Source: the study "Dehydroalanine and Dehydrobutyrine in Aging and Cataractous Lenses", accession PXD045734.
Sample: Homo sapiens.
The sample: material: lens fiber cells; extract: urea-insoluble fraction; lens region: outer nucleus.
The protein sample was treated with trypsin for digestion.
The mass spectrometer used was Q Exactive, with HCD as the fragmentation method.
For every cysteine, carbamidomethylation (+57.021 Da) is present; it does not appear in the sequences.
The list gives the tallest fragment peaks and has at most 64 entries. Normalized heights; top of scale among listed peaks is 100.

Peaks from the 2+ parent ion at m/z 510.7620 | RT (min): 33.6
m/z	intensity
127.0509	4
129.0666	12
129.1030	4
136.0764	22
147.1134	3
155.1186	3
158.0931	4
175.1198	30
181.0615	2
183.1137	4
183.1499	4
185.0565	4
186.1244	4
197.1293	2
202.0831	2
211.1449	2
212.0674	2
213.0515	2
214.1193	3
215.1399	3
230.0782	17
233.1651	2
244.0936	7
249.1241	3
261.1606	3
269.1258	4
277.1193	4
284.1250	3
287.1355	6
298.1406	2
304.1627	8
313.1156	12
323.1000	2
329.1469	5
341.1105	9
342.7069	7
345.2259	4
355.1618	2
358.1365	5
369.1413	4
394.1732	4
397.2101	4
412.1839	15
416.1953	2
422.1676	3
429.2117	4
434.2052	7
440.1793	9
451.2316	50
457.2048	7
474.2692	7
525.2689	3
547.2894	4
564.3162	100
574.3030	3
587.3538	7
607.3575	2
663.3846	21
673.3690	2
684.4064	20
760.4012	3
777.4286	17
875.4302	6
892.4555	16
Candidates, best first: {"GADNVIFER": 0.99}
Backbone bonds with an ion: 7 of 8; Protein's organism: Homo sapiens; Precursor neutral mass: 1019.509 Da
Ions assigned:
y1	175.1198
y2	304.1627
y3	451.2316
y4	564.3162
y5	663.3846
y6	777.4286
y7	892.4555
b2	129.0666
b3	244.0936
b4	358.1365
b5	457.2048
y1-NH3	158.0931
y2-NH3	287.1355
y3-NH3	434.2052
y4-NH3	547.2894
y6-NH3	760.4012
y7-NH3	875.4302
b4-NH3	341.1105
b5-NH3	440.1793
a5	429.2117
int NV-CO	186.1244
int DN-CO	202.0831
int NV	214.1193
int DN	230.0782
int IF-CO	233.1651
int FE-CO	249.1241
int IF	261.1606
int FE	277.1193
int DNV	329.1469
int NVIF	474.2692